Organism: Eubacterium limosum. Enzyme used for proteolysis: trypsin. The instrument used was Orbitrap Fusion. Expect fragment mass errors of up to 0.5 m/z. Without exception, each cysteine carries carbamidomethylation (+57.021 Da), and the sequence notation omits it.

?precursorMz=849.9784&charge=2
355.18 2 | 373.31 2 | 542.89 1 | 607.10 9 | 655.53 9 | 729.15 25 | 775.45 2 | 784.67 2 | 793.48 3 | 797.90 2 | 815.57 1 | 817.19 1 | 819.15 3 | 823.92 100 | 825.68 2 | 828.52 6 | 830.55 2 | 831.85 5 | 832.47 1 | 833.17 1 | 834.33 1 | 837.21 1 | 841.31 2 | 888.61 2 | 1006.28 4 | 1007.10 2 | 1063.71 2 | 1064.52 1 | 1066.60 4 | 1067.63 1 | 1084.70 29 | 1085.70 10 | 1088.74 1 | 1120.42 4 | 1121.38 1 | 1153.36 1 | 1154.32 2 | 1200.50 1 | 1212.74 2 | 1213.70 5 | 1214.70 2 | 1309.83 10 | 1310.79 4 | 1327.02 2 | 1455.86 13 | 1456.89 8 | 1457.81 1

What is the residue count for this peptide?
The peptide has 15 residues.

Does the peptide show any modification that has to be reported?
Negative.

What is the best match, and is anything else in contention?
IEFPKPVISMAIEPK
Confidence: 99%

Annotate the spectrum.
373.31: y3, 607.10: y11²⁺, 655.53: y12²⁺, 729.15: y13²⁺, 1066.60: y10-H2O, 1084.70: y10, 1085.70: y10 iso1, 1213.70: b11, 1214.70: b11 iso1, 1309.83: y12, 1310.79: y12 iso1, 1455.86: b13, 1456.89: y13, 1457.81: y13 iso1